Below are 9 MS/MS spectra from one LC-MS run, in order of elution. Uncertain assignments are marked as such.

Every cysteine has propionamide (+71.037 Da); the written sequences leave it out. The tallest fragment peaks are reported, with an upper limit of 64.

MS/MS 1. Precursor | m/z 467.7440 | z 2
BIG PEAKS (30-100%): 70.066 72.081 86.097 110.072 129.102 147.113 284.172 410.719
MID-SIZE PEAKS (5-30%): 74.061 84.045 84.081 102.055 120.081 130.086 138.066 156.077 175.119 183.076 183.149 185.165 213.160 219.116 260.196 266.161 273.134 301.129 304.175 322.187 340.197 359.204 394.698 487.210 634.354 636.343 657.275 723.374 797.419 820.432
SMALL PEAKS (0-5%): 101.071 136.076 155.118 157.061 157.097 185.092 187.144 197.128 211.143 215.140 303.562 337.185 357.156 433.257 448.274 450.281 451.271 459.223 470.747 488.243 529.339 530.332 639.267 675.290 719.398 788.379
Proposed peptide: HYWSTLK
Estimated confidence: 0.99
Modifications: none; Formula: C45H63N11O11
Ion assignments: 74.061 immonium T | 84.081 immonium K-NH3 | 86.097 immonium L/I | 110.072 immonium H | 129.102 y1-H2O | 130.086 y1-NH3 | 136.076 immonium Y | 147.113 y1 | 187.144 int TL-CO | 197.128 int TL-H2O | 215.140 int TL | 260.196 y2 | 273.134 a2 | 301.129 b2 | 448.274 y4 | 459.223 prec-NH3++ | 487.210 b3 | 634.354 y5 | 657.275 b5-H2O | 675.290 b5 | 788.379 b6 | 797.419 y6

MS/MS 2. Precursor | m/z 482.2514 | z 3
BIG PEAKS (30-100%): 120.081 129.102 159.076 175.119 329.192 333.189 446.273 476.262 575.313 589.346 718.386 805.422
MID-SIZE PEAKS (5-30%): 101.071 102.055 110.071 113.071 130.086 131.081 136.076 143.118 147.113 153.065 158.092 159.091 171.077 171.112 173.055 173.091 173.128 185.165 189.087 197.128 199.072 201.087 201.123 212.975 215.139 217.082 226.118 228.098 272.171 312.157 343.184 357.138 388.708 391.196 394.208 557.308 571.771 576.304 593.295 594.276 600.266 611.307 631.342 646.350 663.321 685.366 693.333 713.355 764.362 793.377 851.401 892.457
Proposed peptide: SPQGLGASTAEISAR
Estimated confidence: 0.90
Modifications: none; Formula: C59H101N19O23; From protein: Receptor-type tyrosine-protein phosphatase delta (PTPRD, A0A3Q1LUB1)
Ion assignments: 101.071 immonium Q | 102.055 immonium E | 158.092 y1-NH3 | 175.119 y1 | 333.189 y3 | 446.273 y4 | 557.308 y5-H2O | 575.313 y5 | 593.295 b7-H2O | 611.307 b7 | 646.350 y6

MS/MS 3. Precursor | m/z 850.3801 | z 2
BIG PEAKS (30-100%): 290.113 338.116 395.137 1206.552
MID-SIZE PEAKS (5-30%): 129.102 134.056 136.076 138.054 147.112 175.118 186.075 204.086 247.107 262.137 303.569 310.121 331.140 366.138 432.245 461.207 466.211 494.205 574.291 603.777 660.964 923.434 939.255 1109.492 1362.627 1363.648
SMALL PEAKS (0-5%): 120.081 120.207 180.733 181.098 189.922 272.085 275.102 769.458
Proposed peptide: YCGVPGEYWLGNDR
Estimated confidence: 0.99
Modifications: only the fixed ones; Formula: C76H106N20O23S; From protein: Fibrinogen beta chain (FGB, P02676)
Ion assignments: 136.076 immonium Y | 175.118 y1 | 310.121 a2 | 331.140 int CGV | 338.116 b2 | 395.137 b3 | 461.207 y4 | 466.211 a4 | 494.205 b4 | 574.291 y5 | 603.777 y10++ | 923.434 y7 | 1109.492 y9 | 1206.552 y10 | 1362.627 y12

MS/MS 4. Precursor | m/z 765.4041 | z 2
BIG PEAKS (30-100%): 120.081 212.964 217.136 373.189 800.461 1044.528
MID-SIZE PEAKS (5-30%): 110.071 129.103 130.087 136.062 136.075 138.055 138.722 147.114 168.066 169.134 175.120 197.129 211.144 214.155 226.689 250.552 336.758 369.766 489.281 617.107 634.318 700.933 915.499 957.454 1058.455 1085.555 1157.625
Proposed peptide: LMQIEDPTLLNSR
Estimated confidence: 0.99
Modifications: none; Formula: C65H112N18O22S; From protein: Patatin like phospholipase domain containing 6 (PNPLA6, F1MJZ8)
Ion assignments: 175.120 y1 | 217.136 a2 | 373.189 b3 | 489.281 y4 | 800.461 y7 | 915.499 y8 | 1044.528 y9 | 1157.625 y10

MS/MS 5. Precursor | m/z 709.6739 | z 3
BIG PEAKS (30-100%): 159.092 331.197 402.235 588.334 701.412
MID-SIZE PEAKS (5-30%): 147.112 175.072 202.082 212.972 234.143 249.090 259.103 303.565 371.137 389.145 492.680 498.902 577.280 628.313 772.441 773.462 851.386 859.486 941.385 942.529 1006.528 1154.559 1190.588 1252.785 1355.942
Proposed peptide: DSWNSGIITM[Oxidation]M[Oxidation]SALSVAPSK
Estimated confidence: 0.99
Modifications: oxidation on M10 and oxidation on M11; Formula: C90H147N23O32S2; From protein: MICOS complex subunit MIC13 (MICOS13, A0AAA9TCD6)
Ion assignments: 147.112 y1 | 159.092 immonium W | 175.072 a2 | 202.082 int NS | 234.143 y2 | 249.090 int TM[Oxidation] | 259.103 int NSG | 331.197 y3 | 371.137 b3-H2O | 389.145 b3 | 402.235 y4 | 577.280 y11++ | 588.334 y6 | 701.412 y7 | 772.441 y8 | 859.486 y9 | 942.529 y10-CH4SO | 1006.528 y10

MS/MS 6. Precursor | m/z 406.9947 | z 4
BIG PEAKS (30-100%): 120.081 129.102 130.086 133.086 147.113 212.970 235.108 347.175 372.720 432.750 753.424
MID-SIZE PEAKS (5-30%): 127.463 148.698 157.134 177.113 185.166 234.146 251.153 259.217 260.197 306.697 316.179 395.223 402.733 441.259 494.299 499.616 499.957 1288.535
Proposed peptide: KVRPTLADLHSFLK
Estimated confidence: 0.90
Modifications: none; Formula: C75H125N21O19; From protein: Solute carrier family 12 member 3 (SLC12A3, F1MD59)
Ion assignments: 120.081 immonium F | 129.102 y1-H2O | 130.086 y1-NH3 | 147.113 y1 | 235.108 int SF | 260.197 y2 | 316.179 y5++ | 372.720 y6++ | 402.733 prec-NH3++++ | 432.750 b8-NH3++ | 441.259 b8++ | 494.299 y4 | 499.616 y13+++

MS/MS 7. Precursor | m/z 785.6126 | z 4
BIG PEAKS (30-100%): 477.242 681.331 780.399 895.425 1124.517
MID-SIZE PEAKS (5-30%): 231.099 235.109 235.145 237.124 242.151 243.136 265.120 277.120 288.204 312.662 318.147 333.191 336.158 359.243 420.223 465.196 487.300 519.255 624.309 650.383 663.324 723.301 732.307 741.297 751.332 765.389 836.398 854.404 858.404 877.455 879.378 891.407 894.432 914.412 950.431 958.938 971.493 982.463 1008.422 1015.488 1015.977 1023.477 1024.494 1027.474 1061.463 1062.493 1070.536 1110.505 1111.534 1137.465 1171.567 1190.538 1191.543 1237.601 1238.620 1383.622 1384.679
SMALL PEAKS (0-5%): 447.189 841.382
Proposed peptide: FSTEFELQQLEEFKENNMDVGFGSGTR
Estimated confidence: 0.99
Modifications: none; Formula: C137H203N35O48S; From protein: Aminopeptidase N (ANPEP, P79098)
Ion assignments: 231.099 int TE | 235.109 b2 | 242.151 int LQ | 243.136 int EL | 277.120 int EF | 312.662 y6++ | 318.147 b3-H2O | 333.191 y3 | 336.158 b3 | 420.223 y4 | 447.189 b4-H2O | 465.196 b4 | 477.242 y5 | 624.309 y6 | 663.324 y7-H2O | 681.331 y7 | 723.301 b6-H2O | 741.297 b6 | 780.399 y8 | 836.398 b7-H2O | 854.404 b7 | 895.425 y9 | 950.431 y17-NH3++ | 958.938 y17++ | 982.463 b8 | 1015.488 y18++ | 1110.505 b9 | 1191.543 y21-NH3++ | 1383.622 y13
Likely interfering peptide: SVNESLNNLFITEEDYQALR, 3+, precursor 785.72. Ions: 288.204 y2 | 359.243 y3 | 487.300 y4 | 765.389 y6 | 858.404 b8 | 894.432 y7 | 1023.477 y8 | 1384.679 y11

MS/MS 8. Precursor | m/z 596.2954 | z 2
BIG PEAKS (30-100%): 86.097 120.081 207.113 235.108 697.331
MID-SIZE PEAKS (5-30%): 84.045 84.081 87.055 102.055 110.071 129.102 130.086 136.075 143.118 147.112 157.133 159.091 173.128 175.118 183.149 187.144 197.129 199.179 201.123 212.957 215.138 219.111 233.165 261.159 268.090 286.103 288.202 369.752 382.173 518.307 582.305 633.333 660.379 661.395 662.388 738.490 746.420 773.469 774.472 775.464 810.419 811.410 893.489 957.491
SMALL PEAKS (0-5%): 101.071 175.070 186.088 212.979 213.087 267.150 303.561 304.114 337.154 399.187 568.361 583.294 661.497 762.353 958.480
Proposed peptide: SFFLDFM[Oxidation]LR
Estimated confidence: 0.99
Modifications: oxidation on M7; Formula: C57H82N12O14S; From protein: Atlastin GTPase 3 (ATL3, A0AAA9TZB6)
Ion assignments: 86.097 immonium L/I | 120.081 immonium F | 175.118 y1 | 207.113 a2 | 233.165 int FL-CO | 235.108 b2 | 261.159 int FL | 288.202 y2 | 382.173 b3 | 518.307 y4-CH4SO | 582.305 y4 | 633.333 y5-CH4SO | 697.331 y5 | 746.420 y6-CH4SO | 810.419 y6 | 893.489 y7-CH4SO | 957.491 y7

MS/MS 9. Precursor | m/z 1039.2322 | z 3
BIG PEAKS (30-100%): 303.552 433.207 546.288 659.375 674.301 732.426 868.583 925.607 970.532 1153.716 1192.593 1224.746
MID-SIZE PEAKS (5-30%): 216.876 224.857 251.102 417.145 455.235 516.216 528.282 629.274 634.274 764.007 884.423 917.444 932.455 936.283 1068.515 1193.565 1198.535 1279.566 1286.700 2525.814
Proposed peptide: SYLLSLPM[Oxidation]GDVPIDGMSVADLGPVVLSLLK
Estimated confidence: 0.30
Alternatives: SYLLSLPMGDVPIDGM[Oxidation]SVADLGPVVLSLLK (0.30)
The site of the modification is ambiguous.
Ion assignments (first sequence): 251.102 b2 | 417.145 int PM[Oxidation]GD | 546.288 b5-H2O | 659.375 b6-H2O | 868.583 y8 | 925.607 y9 | 1153.716 y11 | 1192.593 b11 | 1224.746 y12

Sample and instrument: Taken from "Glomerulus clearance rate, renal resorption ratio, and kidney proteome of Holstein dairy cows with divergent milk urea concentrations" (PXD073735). In terms of species, the sample is from Bos taurus. The sample: strain: German Holstein; material: kidney cortex and medulla; medium: total mixed ration, 15% crude protein. Protease used: trypsin. For these measurements the instrument was Q Exactive HF.